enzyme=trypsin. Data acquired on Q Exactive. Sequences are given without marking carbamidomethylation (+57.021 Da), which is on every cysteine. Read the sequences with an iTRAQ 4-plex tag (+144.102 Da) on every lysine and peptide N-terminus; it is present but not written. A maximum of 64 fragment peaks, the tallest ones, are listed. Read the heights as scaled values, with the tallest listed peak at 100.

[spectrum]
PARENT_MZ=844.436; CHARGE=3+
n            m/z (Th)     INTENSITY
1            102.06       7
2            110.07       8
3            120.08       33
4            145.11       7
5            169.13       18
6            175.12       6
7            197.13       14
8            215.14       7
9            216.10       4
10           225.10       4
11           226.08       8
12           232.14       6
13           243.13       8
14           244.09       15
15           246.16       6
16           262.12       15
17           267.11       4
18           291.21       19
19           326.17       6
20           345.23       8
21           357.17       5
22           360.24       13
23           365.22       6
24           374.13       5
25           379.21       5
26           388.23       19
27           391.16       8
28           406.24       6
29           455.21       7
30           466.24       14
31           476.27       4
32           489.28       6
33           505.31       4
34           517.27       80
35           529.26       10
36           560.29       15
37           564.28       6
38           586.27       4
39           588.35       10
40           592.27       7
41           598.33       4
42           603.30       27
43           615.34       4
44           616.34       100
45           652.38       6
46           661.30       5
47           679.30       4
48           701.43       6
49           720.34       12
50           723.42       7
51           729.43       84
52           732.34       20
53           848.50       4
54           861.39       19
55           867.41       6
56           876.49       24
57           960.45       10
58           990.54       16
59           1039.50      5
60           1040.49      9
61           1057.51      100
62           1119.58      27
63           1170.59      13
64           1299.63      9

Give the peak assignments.
175.12 -> y(1)+ +R, 379.21 -> y(3)+ +FG, 466.24 -> y(4)+ +S, 603.30 -> y(5)+ +H, 732.34 -> y(6)+ +E, 861.39 -> y(7)+ +E, 960.45 -> y(8)+ +V, 1057.51 -> y(9)+ +P, 529.26 -> y(9)++, 1170.59 -> y(10)+ +I, 1299.63 -> y(11)+ +E, 232.14 -> b(1)+ +S, 388.23 -> b(3)+ +GV, 517.27 -> b(4)+ +E, 616.34 -> b(5)+ +V, 729.43 -> b(6)+ +L, 876.49 -> b(7)+ +F, 990.54 -> b(8)+ +N, 1119.58 -> b(9)+ +E, 586.27 -> y(5)-NH3+, 1039.50 -> y(9)-H2O+, 1040.49 -> y(9)-NH3+, 598.33 -> b(5)-H2O+, 360.24 -> a(3)+, 489.28 -> a(4)+, 588.35 -> a(5)+, 701.43 -> a(6)+, 848.50 -> a(7)+, 169.13 -> internal PV-CO, 197.13 -> internal PV, 215.14 -> internal EL-CO, 216.10 -> internal NE-CO, 225.10 -> internal HS, 226.08 -> internal NE-H2O, 243.13 -> internal EL, 244.09 -> internal NE, 262.12 -> internal FN, 267.11 -> internal EH, 326.17 -> internal PVE, 357.17 -> internal NEL, 391.16 -> internal FNE, 455.21 -> internal PVEE, 592.27 -> internal PVEEH, 679.30 -> internal PVEEHS, 102.06 -> immonium E, 110.07 -> immonium H, 120.08 -> immonium F, 145.11 -> intact tag

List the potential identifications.
SGVEVLFNELEIPVEEHSFGR
Estimated confidence: very strong